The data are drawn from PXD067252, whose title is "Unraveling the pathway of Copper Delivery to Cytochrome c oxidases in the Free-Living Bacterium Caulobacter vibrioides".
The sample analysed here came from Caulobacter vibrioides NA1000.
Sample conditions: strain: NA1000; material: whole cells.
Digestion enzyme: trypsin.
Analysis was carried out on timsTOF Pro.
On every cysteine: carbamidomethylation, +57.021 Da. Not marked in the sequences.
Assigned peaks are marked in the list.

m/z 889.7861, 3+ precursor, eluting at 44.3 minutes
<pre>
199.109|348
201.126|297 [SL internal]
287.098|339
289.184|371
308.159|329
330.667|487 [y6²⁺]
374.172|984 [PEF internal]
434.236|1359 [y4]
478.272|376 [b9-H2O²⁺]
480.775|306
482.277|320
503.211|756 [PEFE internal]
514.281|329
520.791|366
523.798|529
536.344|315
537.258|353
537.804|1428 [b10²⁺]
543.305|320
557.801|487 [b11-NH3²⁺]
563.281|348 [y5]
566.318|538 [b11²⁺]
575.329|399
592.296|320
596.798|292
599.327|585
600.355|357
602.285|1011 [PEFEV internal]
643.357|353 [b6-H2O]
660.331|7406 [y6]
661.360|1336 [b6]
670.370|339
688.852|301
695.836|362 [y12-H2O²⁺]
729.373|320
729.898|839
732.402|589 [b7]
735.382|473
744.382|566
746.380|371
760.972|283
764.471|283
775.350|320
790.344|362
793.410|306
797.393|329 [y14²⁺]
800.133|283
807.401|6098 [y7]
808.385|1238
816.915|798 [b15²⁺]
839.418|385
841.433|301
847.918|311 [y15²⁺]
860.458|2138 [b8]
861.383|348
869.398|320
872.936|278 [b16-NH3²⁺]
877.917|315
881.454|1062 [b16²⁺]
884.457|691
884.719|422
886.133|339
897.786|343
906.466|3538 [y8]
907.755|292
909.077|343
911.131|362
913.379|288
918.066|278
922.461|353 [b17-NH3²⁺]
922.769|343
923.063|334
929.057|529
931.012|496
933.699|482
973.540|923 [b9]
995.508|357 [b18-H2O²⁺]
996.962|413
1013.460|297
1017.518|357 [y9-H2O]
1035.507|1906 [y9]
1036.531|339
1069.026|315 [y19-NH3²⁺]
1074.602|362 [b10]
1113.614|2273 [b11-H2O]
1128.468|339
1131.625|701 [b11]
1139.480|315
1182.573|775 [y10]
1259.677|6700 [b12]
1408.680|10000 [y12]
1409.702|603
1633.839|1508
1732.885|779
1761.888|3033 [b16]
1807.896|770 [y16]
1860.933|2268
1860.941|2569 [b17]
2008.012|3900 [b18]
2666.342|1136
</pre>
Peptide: KGQSLFAQLTGQPEFEVFPESATR
Conf.: 99%
Modified residues: none
Matched intensity: 71%
Cleavages seen: 14 of 23
Species: Caulobacter vibrioides
Neutral mass: 2666.336 Da
Residues the ladder does not order: K1-F6, P13-E14, S21-R24